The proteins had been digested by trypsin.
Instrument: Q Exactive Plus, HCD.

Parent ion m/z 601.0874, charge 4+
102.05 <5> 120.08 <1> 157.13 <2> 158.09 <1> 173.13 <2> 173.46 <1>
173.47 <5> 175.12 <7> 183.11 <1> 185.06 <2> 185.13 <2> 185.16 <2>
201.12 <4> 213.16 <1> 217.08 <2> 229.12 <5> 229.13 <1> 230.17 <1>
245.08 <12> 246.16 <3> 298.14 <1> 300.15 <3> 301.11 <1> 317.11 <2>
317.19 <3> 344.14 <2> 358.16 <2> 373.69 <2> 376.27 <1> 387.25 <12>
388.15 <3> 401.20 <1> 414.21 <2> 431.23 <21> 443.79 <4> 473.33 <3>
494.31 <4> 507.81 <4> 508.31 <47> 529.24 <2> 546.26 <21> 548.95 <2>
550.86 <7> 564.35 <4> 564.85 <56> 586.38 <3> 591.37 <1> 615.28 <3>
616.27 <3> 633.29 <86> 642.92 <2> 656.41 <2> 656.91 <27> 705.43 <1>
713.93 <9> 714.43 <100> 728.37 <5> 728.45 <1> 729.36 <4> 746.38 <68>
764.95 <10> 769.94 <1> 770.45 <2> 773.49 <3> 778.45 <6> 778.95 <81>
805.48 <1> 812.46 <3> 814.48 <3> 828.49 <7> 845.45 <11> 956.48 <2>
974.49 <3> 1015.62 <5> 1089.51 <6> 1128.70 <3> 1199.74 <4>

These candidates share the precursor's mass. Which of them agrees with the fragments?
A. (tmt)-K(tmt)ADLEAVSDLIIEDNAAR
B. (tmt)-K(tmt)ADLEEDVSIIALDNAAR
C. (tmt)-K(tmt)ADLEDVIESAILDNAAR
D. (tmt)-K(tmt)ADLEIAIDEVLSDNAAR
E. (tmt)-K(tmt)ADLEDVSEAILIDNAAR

D
Matched fragment ions of the b and y series: 10 for A, 10 for B, 10 for C, 23 for D and 10 for E.

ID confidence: secure, 99%
Fragment annotation: imm E (102.05), int IA-CO (157.13), y1-NH3 (158.09), int LS-CO (173.13), y1 (175.12), int LS-H2O (183.11), int IA (185.13), int VL-CO (185.16), int LS (201.12), int VL (213.16), int DE-CO (217.08), int DL (229.12), y2-NH3 (229.13), intact tag (230.17), int DE (245.08), y2 (246.16), int ADL (300.15), int DNA (301.11), int SDN (317.11), y3 (317.19), int DEV (344.14), int DLE (358.16), y7^2+ (373.69), b3^2+ (387.25), int SDNA (388.15), y4-NH3 (414.21), y4 (431.23), b4^2+ (443.79), b5^2+ (508.31), y5-NH3 (529.24), y5 (546.26), b6^2+ (564.85), b7-H2O^2+ (591.37), y6-H2O (615.28), y6-NH3 (616.27), y6 (633.29), b8^2+ (656.91), b9-H2O^2+ (705.43), b9^2+ (714.43), y7-H2O (728.37), y7 (746.38), b10-H2O^2+ (769.94), b10-H2O^2+ isotope (770.45), b3 (773.49), b10^2+ (778.95), b11^2+ (828.49), y8 (845.45), y9-H2O (956.48), y9 (974.49), b5 (1015.62), y10 (1089.51), b6 (1128.70), b7 (1199.74)